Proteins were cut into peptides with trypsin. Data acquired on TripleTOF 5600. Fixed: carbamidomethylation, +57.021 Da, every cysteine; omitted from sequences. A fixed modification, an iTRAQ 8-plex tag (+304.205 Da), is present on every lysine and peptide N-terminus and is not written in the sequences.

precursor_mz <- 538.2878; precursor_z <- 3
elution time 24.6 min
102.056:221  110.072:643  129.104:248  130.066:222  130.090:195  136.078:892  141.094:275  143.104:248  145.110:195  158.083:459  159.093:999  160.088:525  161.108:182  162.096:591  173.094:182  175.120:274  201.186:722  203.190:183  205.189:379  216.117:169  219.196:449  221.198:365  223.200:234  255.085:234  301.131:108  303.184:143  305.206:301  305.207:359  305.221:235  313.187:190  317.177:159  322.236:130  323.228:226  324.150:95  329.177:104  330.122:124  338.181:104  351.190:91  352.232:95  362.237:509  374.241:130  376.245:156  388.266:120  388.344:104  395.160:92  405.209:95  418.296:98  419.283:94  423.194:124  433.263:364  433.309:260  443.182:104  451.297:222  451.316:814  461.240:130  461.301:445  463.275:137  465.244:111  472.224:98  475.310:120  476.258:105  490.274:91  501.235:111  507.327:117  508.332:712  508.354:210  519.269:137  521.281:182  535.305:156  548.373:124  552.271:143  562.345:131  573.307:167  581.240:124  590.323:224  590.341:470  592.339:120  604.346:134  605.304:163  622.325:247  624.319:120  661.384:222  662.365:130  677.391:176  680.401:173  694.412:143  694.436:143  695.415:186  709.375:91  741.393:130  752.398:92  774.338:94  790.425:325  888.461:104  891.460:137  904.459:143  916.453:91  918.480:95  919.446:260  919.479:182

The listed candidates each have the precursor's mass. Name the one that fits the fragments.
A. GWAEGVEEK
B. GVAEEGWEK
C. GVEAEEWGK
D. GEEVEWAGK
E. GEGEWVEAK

C, i.e. GVEAEEWGK. How many b and y ions does each candidate match? 2 for A, 5 for B, 9 for C, 3 for D and 2 for E.

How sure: fairly confident
Peak identities:
102.056	immonium E
159.093	immonium W
362.237	b1
433.309	a2
451.316	y1
461.301	b2
508.332	y2
562.345	a3
590.341	b3
661.384	b4
677.391	y3-NH3
694.412	y3
790.425	b5
919.479	b6